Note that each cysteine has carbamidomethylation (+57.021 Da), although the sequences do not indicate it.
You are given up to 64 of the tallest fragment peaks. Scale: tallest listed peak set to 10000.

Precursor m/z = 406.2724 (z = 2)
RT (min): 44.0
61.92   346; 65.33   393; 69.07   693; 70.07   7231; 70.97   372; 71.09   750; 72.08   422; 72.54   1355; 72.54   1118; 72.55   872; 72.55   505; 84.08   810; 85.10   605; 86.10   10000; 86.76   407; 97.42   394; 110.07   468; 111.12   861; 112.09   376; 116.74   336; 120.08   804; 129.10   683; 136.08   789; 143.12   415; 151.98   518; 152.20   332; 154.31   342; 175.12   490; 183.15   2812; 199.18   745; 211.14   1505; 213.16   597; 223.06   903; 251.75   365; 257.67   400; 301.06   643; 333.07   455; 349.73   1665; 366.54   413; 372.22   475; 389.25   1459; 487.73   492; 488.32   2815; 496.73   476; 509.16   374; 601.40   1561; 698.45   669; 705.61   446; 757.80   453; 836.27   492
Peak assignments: 86.10 = imm(L/I), 70.07 = imm(P), 488.32 = y4, 183.15 = a2, 349.73 = y6 2+, 601.40 = y5, 211.14 = b2, 389.25 = y3, 698.45 = y6, 213.16 = int LV, 175.12 = y1, 372.22 = y3-NH3, 72.08 = imm(V), 112.09 = imm(R-NH3)
Top hit: LPLVLTR
Confidence: confident
Monoisotopic mass: 810.5327 Da; Mass error: -3.0 ppm; Intensity explained: 61%; Organism: Nitrospira moscoviensis

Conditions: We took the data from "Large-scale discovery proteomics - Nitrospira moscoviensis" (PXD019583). Sample: Nitrospira moscoviensis. Experimental condition: run type: fraction series; strain: M-1; genome: NZ_CP011801.1; material: cells; medium: NOB mineral salts medium with nitrite; setting: membrane bioreactor, steady state; extract: soluble protein fraction, high pH reversed-phase fractionated; fraction: high pH fraction 7. Digestion was done with trypsin. Source instrument: Q Exactive.